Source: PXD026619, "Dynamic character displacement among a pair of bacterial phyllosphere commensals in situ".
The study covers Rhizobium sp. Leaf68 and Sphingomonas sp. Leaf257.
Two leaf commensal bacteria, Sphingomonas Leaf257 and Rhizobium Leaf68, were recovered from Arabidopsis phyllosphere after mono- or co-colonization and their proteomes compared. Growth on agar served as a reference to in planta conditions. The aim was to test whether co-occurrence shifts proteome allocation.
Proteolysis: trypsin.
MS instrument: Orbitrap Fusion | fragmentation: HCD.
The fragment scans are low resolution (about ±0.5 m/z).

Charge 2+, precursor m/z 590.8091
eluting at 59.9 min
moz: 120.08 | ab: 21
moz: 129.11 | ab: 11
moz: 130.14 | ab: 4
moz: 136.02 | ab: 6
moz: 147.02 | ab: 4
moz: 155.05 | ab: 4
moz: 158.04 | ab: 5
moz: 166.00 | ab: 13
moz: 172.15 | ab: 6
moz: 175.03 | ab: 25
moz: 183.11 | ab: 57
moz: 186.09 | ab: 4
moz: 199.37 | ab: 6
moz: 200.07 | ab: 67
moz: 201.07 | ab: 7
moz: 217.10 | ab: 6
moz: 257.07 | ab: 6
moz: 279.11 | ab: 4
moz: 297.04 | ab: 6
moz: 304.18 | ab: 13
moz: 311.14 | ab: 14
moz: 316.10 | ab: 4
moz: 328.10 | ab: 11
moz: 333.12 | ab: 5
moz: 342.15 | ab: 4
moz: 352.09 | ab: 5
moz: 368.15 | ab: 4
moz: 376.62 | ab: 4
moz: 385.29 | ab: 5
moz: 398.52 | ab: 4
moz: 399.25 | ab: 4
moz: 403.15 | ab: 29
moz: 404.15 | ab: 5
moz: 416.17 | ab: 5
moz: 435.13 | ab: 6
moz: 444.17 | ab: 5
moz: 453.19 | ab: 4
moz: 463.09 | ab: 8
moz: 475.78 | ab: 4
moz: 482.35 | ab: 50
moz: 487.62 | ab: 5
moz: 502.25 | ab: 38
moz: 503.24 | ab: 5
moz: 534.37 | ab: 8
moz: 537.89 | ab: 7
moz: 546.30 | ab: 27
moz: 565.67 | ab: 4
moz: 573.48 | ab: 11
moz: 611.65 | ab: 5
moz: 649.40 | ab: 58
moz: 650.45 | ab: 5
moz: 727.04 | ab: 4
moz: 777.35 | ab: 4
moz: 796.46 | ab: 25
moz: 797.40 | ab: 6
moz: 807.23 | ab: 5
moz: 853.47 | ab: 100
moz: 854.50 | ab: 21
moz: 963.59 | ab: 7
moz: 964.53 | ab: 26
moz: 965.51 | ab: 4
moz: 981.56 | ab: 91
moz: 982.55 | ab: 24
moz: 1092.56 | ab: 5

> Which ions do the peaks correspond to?
175.03 [y1], 304.18 [y2], 403.15 [y3], 502.25 [y4], 649.40 [y5], 796.46 [y6], 853.47 [y7], 981.56 [y8], 200.07 [b2], 328.10 [b3], 158.04 [y1-NH3], 963.59 [y8-H2O], 964.53 [y8-NH3], 482.35 [y8-H2O++], 1092.56 [y9-NH3], 546.30 [y9-H2O++], 183.11 [b2-NH3], 311.14 [b3-NH3], 368.15 [b4-NH3], 172.15 [a2], 120.08 [immonium F], 404.15 [y3 isotope], 503.24 [y4 isotope], 650.45 [y5 isotope], 797.40 [y6 isotope], 854.50 [y7 isotope], 965.51 [y8-NH3 isotope], 982.55 [y8 isotope]

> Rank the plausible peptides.
AQQGFFVVER [firm]